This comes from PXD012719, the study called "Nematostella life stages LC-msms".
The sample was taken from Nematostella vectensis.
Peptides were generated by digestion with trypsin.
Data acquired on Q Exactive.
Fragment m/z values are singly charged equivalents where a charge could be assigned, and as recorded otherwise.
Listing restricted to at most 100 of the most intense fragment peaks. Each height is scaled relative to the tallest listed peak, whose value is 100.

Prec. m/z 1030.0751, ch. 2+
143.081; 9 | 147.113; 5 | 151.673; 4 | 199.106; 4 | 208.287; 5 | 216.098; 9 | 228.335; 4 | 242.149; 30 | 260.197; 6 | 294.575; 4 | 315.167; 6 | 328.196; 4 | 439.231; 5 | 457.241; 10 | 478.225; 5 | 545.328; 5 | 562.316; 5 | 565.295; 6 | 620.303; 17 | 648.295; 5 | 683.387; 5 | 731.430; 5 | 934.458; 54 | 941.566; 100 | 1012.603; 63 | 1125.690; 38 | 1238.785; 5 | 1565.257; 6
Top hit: (carb)-VVSQYSNLLAPISVDAVLK (90%)
Mods: carbamylation on the N-terminus | Formula: C93H155N23O29 | Monoisotopic mass: 2058.1361 Da | Explained intensity: 85% | Bonds covered: 11 of 18 | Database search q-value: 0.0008 | Order taken from the database: S3-Q4, S6-L8, P11-I12, S13-V14, D15-V17
Fragment matches: y9 941.566, y10 1012.603, b8 934.458, y11 1125.690, b2 242.149, b5 620.303, b4 457.241, SQ internal 216.098, b1 143.081, y2 260.197, VSQ internal 315.167, y5 545.328, y7 731.430, b4-H2O 439.231, y1 147.113